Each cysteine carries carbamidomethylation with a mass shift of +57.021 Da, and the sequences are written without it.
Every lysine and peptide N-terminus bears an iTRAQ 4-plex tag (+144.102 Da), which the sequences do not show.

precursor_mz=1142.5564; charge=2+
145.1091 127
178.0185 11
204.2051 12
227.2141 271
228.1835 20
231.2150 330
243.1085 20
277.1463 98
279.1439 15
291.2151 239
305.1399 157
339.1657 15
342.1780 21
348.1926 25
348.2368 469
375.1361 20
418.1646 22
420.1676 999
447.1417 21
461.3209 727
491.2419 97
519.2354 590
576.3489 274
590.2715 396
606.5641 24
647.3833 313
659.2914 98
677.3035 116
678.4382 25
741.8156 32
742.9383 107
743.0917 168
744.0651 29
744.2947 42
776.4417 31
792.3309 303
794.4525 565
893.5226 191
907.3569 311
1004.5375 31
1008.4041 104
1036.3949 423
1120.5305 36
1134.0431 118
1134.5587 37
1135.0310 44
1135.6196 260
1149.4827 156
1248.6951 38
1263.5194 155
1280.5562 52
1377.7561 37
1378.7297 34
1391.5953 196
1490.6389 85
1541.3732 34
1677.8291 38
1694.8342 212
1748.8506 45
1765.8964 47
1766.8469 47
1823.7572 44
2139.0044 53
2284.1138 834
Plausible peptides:
1. CDVASDDEINQVFADLGK (confident)
Mods: only the fixed ones
Molecular formula: C91[13C]6H154N24[15N]2O35S
From protein: Enoyl-[acyl-carrier-protein] reductase [NADH] (fabI, A0A1D3INF0)
Position in protein: 63-80
Protein's organism: Neisseria gonorrhoeae
Precursor neutral mass: 2283.098 Da
Fragment matches:
145.1091 127 tag ion
178.0185 11 n/a
204.2051 12 n/a
227.2141 271 n/a
228.1835 20 n/a
231.2150 330 n/a
243.1085 20 int. NQ
277.1463 98 a1
279.1439 15 n/a
291.2151 239 y1
305.1399 157 b1
339.1657 15 n/a
342.1780 21 int. NQV
348.1926 25 n/a
348.2368 469 y2
375.1361 20 n/a
418.1646 22 n/a
420.1676 999 b2
447.1417 21 n/a
461.3209 727 y3
491.2419 97 a3
519.2354 590 b3
576.3489 274 y4
590.2715 396 b4
606.5641 24 n/a
647.3833 313 y5
659.2914 98 b5-H2O
677.3035 116 b5
678.4382 25 n/a
741.8156 32 n/a
742.9383 107 n/a
743.0917 168 n/a
744.0651 29 n/a
744.2947 42 n/a
776.4417 31 y6-H2O
792.3309 303 b6
794.4525 565 y6
893.5226 191 y7
907.3569 311 b7
1004.5375 31 n/a
1008.4041 104 a8
1036.3949 423 b8
1120.5305 36 n/a
1134.0431 118 precursor-NH3^2+
1134.5587 37 n/a
1135.0310 44 n/a
1135.6196 260 y9
1149.4827 156 b9
1248.6951 38 y10
1263.5194 155 b10
1280.5562 52 n/a
1377.7561 37 y11
1378.7297 34 n/a
1391.5953 196 b11
1490.6389 85 b12
1541.3732 34 n/a
1677.8291 38 y14-NH3
1694.8342 212 y14
1748.8506 45 y15-NH3
1765.8964 47 n/a
1766.8469 47 n/a
1823.7572 44 n/a
2139.0044 53 n/a
2284.1138 834 n/a

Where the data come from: The sample was sourced from Neisseria gonorrhoeae. Cells grown 20 h on GC agar, lysed in urea/SDS with sonication, reduced, alkylated, acetone-precipitated, trypsin-digested, iTRAQ 4plex labelled and pooled; high-pH RP fractionation into 12 fractions; nano-LC C18 on Q Exactive. Sample details: material: cells; medium: GC agar; time: 20 h growth; extract: whole-cell lysate, tryptic peptides; itraq channels: reference strain ATCC 49226 (114) and three cephalosporin-resistant clinical isolates (115, 116, 117). The digest was prepared with trypsin. Source instrument: Q Exactive.